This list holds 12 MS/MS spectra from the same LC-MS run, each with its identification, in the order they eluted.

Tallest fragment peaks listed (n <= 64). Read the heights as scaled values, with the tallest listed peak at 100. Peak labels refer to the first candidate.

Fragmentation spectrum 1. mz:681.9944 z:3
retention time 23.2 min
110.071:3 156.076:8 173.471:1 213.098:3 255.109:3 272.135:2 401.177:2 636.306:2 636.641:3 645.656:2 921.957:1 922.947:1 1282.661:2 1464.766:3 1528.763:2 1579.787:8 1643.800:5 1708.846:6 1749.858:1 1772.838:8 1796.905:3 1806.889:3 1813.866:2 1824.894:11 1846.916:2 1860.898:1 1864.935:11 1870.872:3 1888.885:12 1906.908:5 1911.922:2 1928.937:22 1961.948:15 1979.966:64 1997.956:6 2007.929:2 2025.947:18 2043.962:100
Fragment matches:
156.08 y1 +H
213.10 y2 +G
401.18 y4 +ST
1772.84 y15
1928.94 y16 +R
272.14 b2 +DR
1528.76 b12
1643.80 b13 +D
1888.89 b16 +STG
1708.85 y15-CH4SO
1864.94 y16-CH4SO
1911.92 y16-NH3
255.11 b2-NH3
1464.77 b12-CH4SO
1579.79 b13-CH4SO
1813.87 b15-H2O
1824.89 b16-CH4SO
1870.87 b16-H2O
1860.90 a16
2043.96 p
110.07 imm(H)
Putative IDs: {"DRPFERTITM[Oxidation]HKDSTGH": "90%"}
Chemical formula: C85H134N28O29S | Cleavages seen: 6 of 16 | Species: Homo sapiens

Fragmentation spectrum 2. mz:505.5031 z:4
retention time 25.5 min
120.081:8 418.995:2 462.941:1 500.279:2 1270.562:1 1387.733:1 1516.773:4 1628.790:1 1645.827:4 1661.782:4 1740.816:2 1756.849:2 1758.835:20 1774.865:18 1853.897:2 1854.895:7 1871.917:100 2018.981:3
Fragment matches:
1387.73 y12
1516.77 y13 +E
1645.83 y14 +E
1774.87 y15 +E
1871.92 y16 +P
1628.79 y14-NH3
1756.85 y15-H2O
1853.90 y16-H2O
1854.90 y16-NH3
1270.56 b11-H2O
2018.98 p
120.08 imm(F)
Putative IDs: {"FPEEERGERSAEEKGRL": "90%"}
Chemical formula: C84H135N27O31 | Cleavages seen: 5 of 16 | Species: Homo sapiens

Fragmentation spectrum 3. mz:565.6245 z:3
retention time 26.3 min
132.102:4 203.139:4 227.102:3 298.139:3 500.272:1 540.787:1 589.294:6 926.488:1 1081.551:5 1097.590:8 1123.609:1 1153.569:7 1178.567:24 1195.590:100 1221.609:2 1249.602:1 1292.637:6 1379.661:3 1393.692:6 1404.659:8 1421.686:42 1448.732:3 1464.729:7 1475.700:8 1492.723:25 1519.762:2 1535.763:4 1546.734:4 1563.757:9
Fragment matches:
132.10 y1 +L
203.14 y2 +A
500.27 y5 +PEA
926.49 b8
540.79 b10^2+ +PG
1195.59 b11 +D
1292.64 b12 +P
1421.69 b13 +E
1492.72 b14 +A
1563.76 b15 +A
1178.57 b11-NH3
589.29 b11-H2O^2+
1404.66 b13-NH3
1475.70 b14-NH3
1546.73 b15-NH3
1393.69 a13
1464.73 a14
1535.76 a15
227.10 int PE
298.14 int PEA
Putative IDs: {"ARRREEGAPGDPEAAL": "90%"}
Chemical formula: C69H115N25O25 | Cleavages seen: 7 of 15 | Species: Homo sapiens

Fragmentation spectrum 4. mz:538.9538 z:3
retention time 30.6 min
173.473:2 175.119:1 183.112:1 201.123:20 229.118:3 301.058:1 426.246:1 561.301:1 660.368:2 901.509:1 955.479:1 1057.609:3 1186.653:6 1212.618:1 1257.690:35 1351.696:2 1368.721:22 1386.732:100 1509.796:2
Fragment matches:
175.12 y1 +R
561.30 y4 +EKE
660.37 y5 +V
901.51 y7 +LQ
1057.61 y8 +R
1186.65 y9 +E
1257.69 y10 +A
1386.73 y11 +E
229.12 b2 +DI
955.48 b8
1368.72 y11-H2O
201.12 a2
Putative IDs: {"DIEAERLQVEKER": "99%"}
Chemical formula: C67H115N21O25 | Cleavages seen: 8 of 12 | Species: Homo sapiens

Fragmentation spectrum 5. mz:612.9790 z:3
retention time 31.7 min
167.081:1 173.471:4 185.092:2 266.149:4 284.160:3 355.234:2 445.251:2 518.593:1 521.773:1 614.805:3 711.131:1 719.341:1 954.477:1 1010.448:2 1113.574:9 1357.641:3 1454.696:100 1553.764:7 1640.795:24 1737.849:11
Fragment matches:
445.25 y5
521.77 y11^2+
1113.57 y12 +A
614.81 y13^2+ +D
1357.64 y14 +E
1454.70 y15 +P
1553.76 y16 +V
518.59 y16^3+
1640.80 y17 +S
1737.85 y18 +P
284.16 b3 +VPS
954.48 y10-NH3
719.34 y15-NH3^2+
266.15 b3-H2O
167.08 int PS-H2O
185.09 int PS
Putative IDs: {"VPSVPEDAAPASRDGGGVR": "99%"}
Chemical formula: C76H125N25O28 | Cleavages seen: 9 of 18 | Species: Homo sapiens

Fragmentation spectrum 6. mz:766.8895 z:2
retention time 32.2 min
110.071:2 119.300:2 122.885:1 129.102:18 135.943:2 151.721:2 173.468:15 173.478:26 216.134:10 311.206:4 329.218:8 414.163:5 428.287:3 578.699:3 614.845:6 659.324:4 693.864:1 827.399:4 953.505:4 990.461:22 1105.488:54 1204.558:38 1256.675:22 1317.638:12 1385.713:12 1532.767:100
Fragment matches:
414.16 y3 +HEE
827.40 y7
990.46 y8 +Y
1105.49 y9 +D
1204.56 y10 +V
1317.64 y11 +L
659.32 y11^2+
216.13 b2 +SK
329.22 b3 +L
428.29 b4 +V
1256.68 b11
1385.71 b12 +E
311.21 b3-H2O
1532.77 p
110.07 imm(H)
Putative IDs: {"SKLVDYARSVHEE": "99%"}
Chemical formula: C66H105N19O23 | Cleavages seen: 8 of 12 | Species: Homo sapiens

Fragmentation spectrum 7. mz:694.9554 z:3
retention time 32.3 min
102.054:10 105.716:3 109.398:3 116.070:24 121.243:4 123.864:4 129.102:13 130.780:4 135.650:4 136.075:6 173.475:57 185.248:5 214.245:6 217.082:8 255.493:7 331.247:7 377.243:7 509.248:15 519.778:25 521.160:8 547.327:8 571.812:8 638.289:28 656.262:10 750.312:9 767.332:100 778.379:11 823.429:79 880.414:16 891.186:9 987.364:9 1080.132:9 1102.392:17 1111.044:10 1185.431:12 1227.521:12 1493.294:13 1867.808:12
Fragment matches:
509.25 y4
638.29 y5 +E
767.33 y6 +E
880.41 y7 +L
656.26 b6
987.36 b9 +ESD
1102.39 b10 +D
750.31 y6-NH3
1185.43 b11-H2O
102.05 imm(E)
136.08 imm(Y)
Putative IDs: {"GPRDDDESDDTLEENRGY": "90%"}
Chemical formula: C82H123N25O39 | Cleavages seen: 7 of 17 | Species: Homo sapiens

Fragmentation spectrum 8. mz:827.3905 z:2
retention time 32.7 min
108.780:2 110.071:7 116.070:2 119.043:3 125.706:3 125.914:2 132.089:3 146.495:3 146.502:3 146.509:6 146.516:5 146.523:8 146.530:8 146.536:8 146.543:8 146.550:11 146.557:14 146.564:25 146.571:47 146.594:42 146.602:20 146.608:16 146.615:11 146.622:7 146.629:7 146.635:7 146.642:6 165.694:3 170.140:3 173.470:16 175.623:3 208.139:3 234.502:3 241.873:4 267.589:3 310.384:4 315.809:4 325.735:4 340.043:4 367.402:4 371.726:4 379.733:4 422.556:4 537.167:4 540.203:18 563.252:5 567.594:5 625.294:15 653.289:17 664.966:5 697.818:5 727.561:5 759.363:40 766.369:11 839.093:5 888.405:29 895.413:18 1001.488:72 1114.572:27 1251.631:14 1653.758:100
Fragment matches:
759.36 y7
888.41 y8 +E
1001.49 y9 +L
1114.57 y10 +L
1251.63 y11 +H
540.20 b5
653.29 b6 +L
766.37 b7 +L
895.41 b8 +E
625.29 a6
1653.76 p
110.07 imm(H)
Putative IDs: {"GESEHLLEPAEAERS": "90%"}
Chemical formula: C68H108N20O28 | Cleavages seen: 5 of 14 | Species: Homo sapiens

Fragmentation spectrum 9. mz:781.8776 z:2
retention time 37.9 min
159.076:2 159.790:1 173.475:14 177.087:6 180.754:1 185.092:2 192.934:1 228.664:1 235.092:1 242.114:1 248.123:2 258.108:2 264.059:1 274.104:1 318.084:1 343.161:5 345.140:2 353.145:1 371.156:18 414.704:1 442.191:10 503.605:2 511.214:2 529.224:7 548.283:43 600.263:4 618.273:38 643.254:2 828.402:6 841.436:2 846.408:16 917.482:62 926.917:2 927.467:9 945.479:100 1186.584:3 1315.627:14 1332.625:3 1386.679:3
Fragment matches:
177.09 y2 +SA
248.12 y3 +A
618.27 y7
548.28 b4
846.41 b8
945.48 b9 +V
1186.58 b12 +PSG
1315.63 b13 +E
159.08 y2-H2O
600.26 y7-H2O
828.40 b8-H2O
414.70 b8-H2O^2+
927.47 b9-H2O
917.48 a9
185.09 int PS
242.11 int PSG
258.11 int GEA
274.10 int SGE
345.14 int SGEA
371.16 int PSGE
442.19 int PSGEA
529.22 int PSGEAS
Putative IDs: {"RIYDPGGSVPSGEASA": "90%"}
Chemical formula: C66H103N19O25 | Cleavages seen: 6 of 15 | Species: Homo sapiens

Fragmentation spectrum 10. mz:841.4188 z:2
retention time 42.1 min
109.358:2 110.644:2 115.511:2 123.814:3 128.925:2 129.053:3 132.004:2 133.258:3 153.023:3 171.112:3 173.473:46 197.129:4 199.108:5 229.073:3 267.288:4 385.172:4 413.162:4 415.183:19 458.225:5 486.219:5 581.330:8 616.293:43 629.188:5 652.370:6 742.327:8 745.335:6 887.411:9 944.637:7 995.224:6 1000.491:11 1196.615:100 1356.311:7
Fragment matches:
616.29 y6
745.34 y7 +E
887.41 y9 +AA
1000.49 y10 +L
1196.62 y12 +PV
199.11 b2 +TP
415.18 b4 +SE
486.22 b5 +A
171.11 a2
458.23 a5
197.13 int PV
385.17 int PSEA
581.33 int PVLAAE
Putative IDs: {"TPSEAPVLAAEPEADKG": "90%"}
Chemical formula: C72H116N18O28 | Cleavages seen: 7 of 16 | Species: Homo sapiens

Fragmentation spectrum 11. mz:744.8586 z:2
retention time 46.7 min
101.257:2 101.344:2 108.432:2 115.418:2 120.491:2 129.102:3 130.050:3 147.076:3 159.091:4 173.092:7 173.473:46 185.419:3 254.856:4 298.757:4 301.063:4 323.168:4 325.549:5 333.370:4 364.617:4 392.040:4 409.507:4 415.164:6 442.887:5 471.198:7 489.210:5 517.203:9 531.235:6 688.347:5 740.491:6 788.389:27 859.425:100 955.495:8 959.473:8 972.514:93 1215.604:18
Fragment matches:
147.08 y1 +Q
531.24 y5
788.39 y7 +TR
859.43 y8 +A
972.51 y9 +I
1215.60 y11 +GW
517.20 b5
130.05 y1-NH3
489.21 a5
173.09 int AT
159.09 imm(W)
Putative IDs: {"DGTGWIATRPASEQ": "90%"}
Chemical formula: C63H97N19O23 | Cleavages seen: 6 of 13 | Species: Homo sapiens

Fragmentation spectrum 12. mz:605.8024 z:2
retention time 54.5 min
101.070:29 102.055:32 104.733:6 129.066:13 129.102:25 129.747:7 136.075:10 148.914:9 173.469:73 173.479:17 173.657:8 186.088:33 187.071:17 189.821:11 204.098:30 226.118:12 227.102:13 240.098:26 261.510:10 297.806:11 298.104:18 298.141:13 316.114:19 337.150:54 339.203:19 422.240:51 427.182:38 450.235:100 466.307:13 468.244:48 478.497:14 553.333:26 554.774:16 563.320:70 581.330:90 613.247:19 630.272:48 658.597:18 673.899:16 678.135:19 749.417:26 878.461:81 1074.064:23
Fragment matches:
204.10 y2 +QG
630.27 y6
227.10 b2 +EP
468.24 b5 +GAI
581.33 b6 +L
749.42 b8 +PA
878.46 b9 +E
186.09 y2-H2O
187.07 y2-NH3
316.11 y3-NH3
613.25 y6-NH3
337.15 b4-H2O
450.24 b5-H2O
563.32 b6-H2O
102.06 a1
553.33 a6
129.07 int GA
226.12 int PGA
298.14 int PAE
339.20 int PGAI
427.18 int PAEE
101.07 imm(Q)
Putative IDs: {"EPGAILPAEEQG": "99%"}
Chemical formula: C52H83N13O20 | Cleavages seen: 6 of 11 | Species: Homo sapiens

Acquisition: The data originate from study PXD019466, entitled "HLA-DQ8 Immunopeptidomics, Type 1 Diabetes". Sample source (organism): Homo sapiens. Peptides presented by HLA-DQ8 were immunopurified from one EBV-transformed B lymphoblastoid cell line to identify linear, spliced and modified peptides. The design is a single sample split into HPLC fractions, with no comparison between conditions. Cells lysed, HLA-DQ purified with anti-DQ antibody (SPV-L3), peptides eluted with acetic acid, RP-HPLC fractionated, concatenated fractions analysed by nanoLC on Orbitrap Fusion, data-dependent acquisition. Sample details: material: B lymphoblastoid cells (EBV-transformed), HLA-DQ8 immunopurified peptides; extract: anti-HLA-DQ immunoaffinity, acid elution. The samples were not digested with a protease. Data were collected on Orbitrap Fusion.